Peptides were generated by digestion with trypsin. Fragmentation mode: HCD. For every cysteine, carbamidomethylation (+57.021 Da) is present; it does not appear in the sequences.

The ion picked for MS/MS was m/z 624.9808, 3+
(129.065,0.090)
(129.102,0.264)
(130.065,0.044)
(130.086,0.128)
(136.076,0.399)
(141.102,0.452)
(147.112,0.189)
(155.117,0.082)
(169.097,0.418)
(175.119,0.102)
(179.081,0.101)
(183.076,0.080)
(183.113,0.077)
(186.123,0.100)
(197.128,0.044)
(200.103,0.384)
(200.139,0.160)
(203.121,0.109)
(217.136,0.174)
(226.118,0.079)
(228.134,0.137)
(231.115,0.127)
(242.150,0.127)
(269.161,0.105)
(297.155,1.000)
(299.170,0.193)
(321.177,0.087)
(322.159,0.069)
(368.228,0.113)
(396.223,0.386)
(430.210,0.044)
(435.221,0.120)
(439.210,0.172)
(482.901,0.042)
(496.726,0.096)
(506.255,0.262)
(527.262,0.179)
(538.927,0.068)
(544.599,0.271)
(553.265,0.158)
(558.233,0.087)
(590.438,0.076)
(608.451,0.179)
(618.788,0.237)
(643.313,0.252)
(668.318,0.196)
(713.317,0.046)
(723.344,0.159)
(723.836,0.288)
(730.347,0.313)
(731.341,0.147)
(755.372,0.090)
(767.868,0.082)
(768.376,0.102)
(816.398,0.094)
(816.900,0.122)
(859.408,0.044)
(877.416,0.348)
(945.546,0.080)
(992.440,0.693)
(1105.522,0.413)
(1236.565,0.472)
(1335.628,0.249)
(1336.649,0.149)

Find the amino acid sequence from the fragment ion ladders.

Charge 3+ and m/z 624.9808 put the neutral mass of the precursor at 1871.921 Da.

y ions read from the C-terminal end; the starting point is water plus a proton (19.018):
y1 147.112: +128.094 = K
y3 321.177: +174.065 = a gap consistent with S + S
y4 435.221: +114.044 = N
y5 506.255: +71.034 = A
y6 643.313: +137.058 = H
y7 730.347: +87.034 = S
y8 877.416: +147.069 = F
y9 992.440: +115.024 = D
y10 1105.522: +113.082 = L/I
y11 1236.565: +131.043 = M
y12 1335.628: +99.063 = V
Subtract the last y ion from the whole peptide (MH+): 537.30 = a gap that this step does not resolve

From a start of one proton (1.007), the b ions read from the N-terminal end:
b 129.065: +128.058 = possibly Q, or A + G (order not shown)
b 242.150: +113.085 = L/I

Joining the ladders at b 242.150 and y 1335.628: 296.16 = a gap that this step does not resolve

From these steps alone: [gap 128.058]L[gap 296.16]VMLDFSHAN[gap 174.065]K. Mass does not tell L from I, so L stands for either.

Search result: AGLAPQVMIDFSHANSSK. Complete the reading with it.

128.058: AG, 128.059 by calculation
296.16: APQ, 296.148 by calculation
174.065: SS, 174.064 by calculation
Total: 1871.920 Da calculated, 1871.921 Da from the precursor.

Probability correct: 0.98
What each peak is: 147.112: y1 | 321.177: y3 | 435.221: y4 | 506.255: y5 | 643.313: y6 | 322.159: y6(2+) | 730.347: y7 | 877.416: y8 | 439.210: y8(2+) | 992.440: y9 | 496.726: y9(2+) | 1105.522: y10 | 553.265: y10(2+) | 1236.565: y11 | 618.788: y11(2+) | 1335.628: y12 | 668.318: y12(2+) | 816.398: y15(2+) | 544.599: y15(3+) | 129.065: b2 | 242.150: b3 | 129.102: y1-H2O | 130.086: y1-NH3 | 713.317: y7-NH3 | 859.408: y8-H2O | 430.210: y8-H2O(2+) | 723.344: y13-H2O(2+) | 723.836: y13-NH3(2+) | 767.868: b15-H2O(2+) | 768.376: b15-NH3(2+) | 141.102: int. AP-CO | 169.097: int. AP | 200.139: int. QV-CO | 203.121: int. VM-CO | 226.118: int. PQ | 228.134: int. QV | 231.115: int. VM | 297.155: int. APQ | 396.223: int. APQV | 816.900: y15(2+) iso1